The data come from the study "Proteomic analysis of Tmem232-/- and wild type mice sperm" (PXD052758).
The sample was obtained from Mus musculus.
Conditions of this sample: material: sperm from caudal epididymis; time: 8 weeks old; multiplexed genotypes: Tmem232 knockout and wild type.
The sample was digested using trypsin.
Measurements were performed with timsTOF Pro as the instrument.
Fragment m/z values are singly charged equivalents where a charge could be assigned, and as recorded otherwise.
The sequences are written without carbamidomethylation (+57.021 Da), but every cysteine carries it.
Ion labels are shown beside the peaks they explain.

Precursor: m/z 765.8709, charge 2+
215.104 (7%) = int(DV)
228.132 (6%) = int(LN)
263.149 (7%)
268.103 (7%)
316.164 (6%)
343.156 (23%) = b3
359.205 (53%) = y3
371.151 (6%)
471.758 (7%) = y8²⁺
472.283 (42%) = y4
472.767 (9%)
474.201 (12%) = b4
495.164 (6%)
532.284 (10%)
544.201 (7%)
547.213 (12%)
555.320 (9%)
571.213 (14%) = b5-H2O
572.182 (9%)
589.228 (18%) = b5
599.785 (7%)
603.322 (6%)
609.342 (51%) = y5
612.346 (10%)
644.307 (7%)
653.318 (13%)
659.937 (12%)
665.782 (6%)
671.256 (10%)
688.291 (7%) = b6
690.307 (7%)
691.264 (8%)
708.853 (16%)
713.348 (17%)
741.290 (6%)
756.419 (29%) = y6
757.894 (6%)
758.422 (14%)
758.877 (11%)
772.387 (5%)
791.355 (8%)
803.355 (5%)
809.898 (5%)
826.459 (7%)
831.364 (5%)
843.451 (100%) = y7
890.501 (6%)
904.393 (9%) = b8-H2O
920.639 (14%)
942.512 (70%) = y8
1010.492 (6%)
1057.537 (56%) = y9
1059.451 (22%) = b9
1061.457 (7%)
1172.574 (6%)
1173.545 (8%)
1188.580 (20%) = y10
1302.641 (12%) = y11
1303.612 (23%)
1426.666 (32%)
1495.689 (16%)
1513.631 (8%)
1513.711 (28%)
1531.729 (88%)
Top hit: DLNMDVSFHLPSR (high)
Chemical formula: C66H103N19O21S | Calculated monoisotopic mass: 1529.7297 Da | Share of listed intensity explained: 52% | Bond coverage: 9 of 12 | Protein: Complement C3 (C3, P01027) | Organism: Mus musculus | Precursor neutral mass: 1529.727 Da | Residues the ladder does not order: D1-L2, P11-R13